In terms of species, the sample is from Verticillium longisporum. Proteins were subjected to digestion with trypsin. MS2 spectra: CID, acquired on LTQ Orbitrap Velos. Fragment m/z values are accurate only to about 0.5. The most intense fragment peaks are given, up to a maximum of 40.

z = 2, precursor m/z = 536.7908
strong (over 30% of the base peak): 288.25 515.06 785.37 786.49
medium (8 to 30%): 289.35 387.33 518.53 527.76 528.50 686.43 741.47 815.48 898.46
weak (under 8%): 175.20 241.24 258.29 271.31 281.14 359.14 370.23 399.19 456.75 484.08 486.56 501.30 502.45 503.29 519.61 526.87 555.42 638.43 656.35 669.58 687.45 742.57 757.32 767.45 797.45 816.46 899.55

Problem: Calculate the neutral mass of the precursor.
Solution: A neutral mass of 1071.567 Da follows from (m/z − 1.00728) × 2.

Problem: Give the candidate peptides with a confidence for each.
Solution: TREPATELR
Reliability: secure, 99%
Could also be: nothing close

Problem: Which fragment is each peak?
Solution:
* 175.20 = y1+
* 288.25 = y2+
* 518.53 = y4+
* 686.43 = y6+
* 815.48 = y7+
* 258.29 = b2+
* 387.33 = b3+
* 555.42 = b5+
* 656.35 = b6+
* 785.37 = b7+
* 898.46 = b8+
* 271.31 = y2-NH3+
* 501.30 = y4-NH3+
* 797.45 = y7-H2O+
* 241.24 = b2-NH3+
* 370.23 = b3-NH3+
* 638.43 = b6-H2O+
* 767.45 = b7-H2O+
* 527.76 = p-H2O++
* 687.45 = y6+ iso1
* 786.49 = b7+ iso1
* 816.46 = y7+ iso1
* 899.55 = b8+ iso1

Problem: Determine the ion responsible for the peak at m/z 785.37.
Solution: m/z 785.37 is identified as b7+, representing the first 7 residues (TREPATE), charge 1+.

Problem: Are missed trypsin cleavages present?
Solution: The number of missed sites is 1: after R2.

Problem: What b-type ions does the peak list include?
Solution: b2, b3, b5, b6, b7 and b8.

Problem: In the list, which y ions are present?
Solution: y1, y2, y4, y6 and y7.